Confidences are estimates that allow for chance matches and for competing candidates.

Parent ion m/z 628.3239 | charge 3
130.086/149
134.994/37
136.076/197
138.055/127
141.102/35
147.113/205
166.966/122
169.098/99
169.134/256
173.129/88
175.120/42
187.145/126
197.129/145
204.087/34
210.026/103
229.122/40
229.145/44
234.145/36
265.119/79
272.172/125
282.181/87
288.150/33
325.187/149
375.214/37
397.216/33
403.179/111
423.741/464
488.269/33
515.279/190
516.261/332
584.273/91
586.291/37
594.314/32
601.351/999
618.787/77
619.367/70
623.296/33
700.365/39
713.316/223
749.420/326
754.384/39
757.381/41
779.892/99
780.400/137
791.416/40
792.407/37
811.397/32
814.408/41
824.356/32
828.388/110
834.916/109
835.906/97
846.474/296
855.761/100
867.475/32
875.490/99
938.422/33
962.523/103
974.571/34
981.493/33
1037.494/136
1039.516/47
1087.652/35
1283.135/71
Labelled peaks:
y1-NH3: 130.086
y1: 147.113
a2: 169.134
b2: 197.129
b3: 325.187
y7 2+: 375.214
b7 2+: 397.216
y8 2+: 423.741
internal-PKQDD: 584.273
internal-PKQDDE: 713.316
y7: 749.420
y14 2+: 779.892
y14 2+ isotope: 780.400
y15-H2O 2+: 834.916
y8: 846.474
b9: 1037.494
Best candidate: PVQPKQDDEPPSSAFIK (probable)
Modifications: none
Elemental formula: C84H131N21O28
Theoretical neutral mass: 1881.9472 Da
Precursor error: +1.4 ppm
Taxon: Mus musculus
Residues whose order the peaks leave open: P1-V2, P4-D7, D8-E9, P11-I16

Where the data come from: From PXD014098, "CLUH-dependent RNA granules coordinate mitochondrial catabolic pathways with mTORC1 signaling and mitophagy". Organism: Mus musculus. Experimental condition: material: primary hepatocytes; genotype: liver-specific Cluh knockout. Protease used: trypsin. Instrument: Q Exactive; fragmentation: HCD.